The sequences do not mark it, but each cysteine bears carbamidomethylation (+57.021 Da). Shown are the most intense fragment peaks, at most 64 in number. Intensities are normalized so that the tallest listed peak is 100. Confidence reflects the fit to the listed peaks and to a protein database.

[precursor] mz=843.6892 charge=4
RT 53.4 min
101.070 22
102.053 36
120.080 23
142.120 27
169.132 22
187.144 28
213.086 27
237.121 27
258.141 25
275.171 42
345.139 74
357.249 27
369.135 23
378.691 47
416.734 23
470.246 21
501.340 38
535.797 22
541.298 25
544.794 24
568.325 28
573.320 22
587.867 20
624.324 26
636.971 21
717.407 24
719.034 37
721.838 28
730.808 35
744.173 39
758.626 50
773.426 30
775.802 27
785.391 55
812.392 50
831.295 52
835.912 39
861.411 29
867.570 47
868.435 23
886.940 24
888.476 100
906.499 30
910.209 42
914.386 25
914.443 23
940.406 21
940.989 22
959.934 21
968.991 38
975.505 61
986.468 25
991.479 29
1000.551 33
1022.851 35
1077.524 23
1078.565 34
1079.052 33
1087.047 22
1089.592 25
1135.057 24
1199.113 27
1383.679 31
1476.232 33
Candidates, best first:
#1 LTGLTSSIPEMILGHLFSQEELSGNSELIQK (prob. 90%)
Modifications: none | Molecular formula: C148H243N37O50S | Monoisotopic mass: 3370.7330 Da | Error: -1.6 ppm | Share of listed intensity explained: 27% | Backbone bonds with an ion: 8 of 30 | From protein: Protein NDRG2 (NDRG2, Q9UN36) | Organism: Homo sapiens | Neutral mass: 3370.728 Da | Order not fixed by the main ion series: L1-S6, S7-I8, P9-E21, G24-N25, S26-E27, Q30-K31
Annotated peaks: 101.070 (immonium Q); 120.080 (immonium F); 187.144 (a2); 258.141 (y2-NH3); 275.171 (y2); 345.139 (int SQE); 501.340 (y4); 535.797 (y10-H2O++); 544.794 (y10++); 573.320 (b6); 717.407 (y6); 773.426 (b8); 888.476 (y8); 975.505 (y9); 1199.113 (b22++)

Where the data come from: The sample under study is from Homo sapiens. Recorded for this sample: strain: HepaRG; material: differentiated HepaRG cells; genotype: vector control. The digesting enzyme was trypsin. Mass spectrometer used: 6550 iFunnel Q-TOF LC/MS.